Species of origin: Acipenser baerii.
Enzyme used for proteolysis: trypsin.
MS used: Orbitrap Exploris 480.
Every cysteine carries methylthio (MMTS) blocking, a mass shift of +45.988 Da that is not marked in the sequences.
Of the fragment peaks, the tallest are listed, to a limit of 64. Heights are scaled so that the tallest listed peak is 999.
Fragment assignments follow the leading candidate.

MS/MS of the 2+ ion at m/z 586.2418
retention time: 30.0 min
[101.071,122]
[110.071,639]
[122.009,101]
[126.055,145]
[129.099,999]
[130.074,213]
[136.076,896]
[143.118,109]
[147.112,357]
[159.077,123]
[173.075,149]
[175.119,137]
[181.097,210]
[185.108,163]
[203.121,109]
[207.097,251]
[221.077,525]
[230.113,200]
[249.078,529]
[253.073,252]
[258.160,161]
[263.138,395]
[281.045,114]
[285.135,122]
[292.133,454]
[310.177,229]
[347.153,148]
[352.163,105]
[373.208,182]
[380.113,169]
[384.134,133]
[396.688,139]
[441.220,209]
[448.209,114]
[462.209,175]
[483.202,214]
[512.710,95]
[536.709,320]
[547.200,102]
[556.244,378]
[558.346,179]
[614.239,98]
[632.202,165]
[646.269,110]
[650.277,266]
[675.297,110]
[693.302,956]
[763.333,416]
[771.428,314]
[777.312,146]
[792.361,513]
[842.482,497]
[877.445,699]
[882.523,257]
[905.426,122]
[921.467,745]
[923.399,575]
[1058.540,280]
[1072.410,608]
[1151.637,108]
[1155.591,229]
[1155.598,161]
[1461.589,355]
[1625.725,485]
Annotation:
m/z 110.071: immonium H
m/z 136.076: immonium Y
m/z 147.112: y1
m/z 221.077: a2
m/z 310.177: y2
m/z 347.153: y5^2
m/z 352.163: VHD internal
m/z 380.113: b3
m/z 384.134: HDM internal
m/z 396.688: y6^2
m/z 441.220: y3
m/z 462.209: y7^2
m/z 483.202: MVHD internal
m/z 536.709: y8^2
m/z 547.200: HDMY internal
m/z 556.244: y4
m/z 675.297: y5-H2O
m/z 693.302: y5
m/z 792.361: y6
m/z 923.399: y7
m/z 1072.410: y8
Assignment: VCMVHDMYK
Match probability: 99%
Alternatives: nothing close
Monoisotopic mass: 1170.4694 Da
Error: -0.3 ppm
Intensity explained: 40%
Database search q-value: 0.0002
Precursor neutral mass: 1170.469 Da
Order taken from the database: none